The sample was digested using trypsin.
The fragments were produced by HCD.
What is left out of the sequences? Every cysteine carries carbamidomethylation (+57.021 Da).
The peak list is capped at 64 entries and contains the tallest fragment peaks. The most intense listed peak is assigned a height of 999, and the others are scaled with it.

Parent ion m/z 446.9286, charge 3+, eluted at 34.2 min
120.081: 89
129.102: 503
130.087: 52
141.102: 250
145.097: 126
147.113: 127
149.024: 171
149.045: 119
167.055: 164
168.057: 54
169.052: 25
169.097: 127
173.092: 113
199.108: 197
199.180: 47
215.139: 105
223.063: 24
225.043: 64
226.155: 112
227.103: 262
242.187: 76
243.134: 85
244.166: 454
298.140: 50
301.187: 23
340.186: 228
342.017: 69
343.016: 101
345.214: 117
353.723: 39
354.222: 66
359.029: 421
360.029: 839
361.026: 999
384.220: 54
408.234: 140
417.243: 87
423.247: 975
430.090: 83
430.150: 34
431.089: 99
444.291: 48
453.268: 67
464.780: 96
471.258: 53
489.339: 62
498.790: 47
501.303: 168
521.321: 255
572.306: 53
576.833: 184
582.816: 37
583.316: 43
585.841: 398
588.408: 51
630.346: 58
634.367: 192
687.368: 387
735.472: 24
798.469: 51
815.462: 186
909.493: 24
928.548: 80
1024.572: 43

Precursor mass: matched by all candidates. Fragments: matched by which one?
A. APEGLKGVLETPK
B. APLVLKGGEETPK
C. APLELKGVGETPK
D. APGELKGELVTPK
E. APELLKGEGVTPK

Answer: E

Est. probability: 99%
Explained peaks:
147.113	y1
244.166	y2
345.214	y3
501.303	y5
630.346	y6
687.368	y7
815.462	y8
408.234	y8²⁺
928.548	y9
464.780	y9²⁺
521.321	y10²⁺
585.841	y11²⁺
634.367	y12²⁺
423.247	y12³⁺
169.097	b2
298.140	b3
129.102	y1-H2O
130.087	y1-NH3
226.155	y2-H2O
576.833	y11-H2O²⁺
141.102	a2
340.186	internal PEL
453.268	internal PELL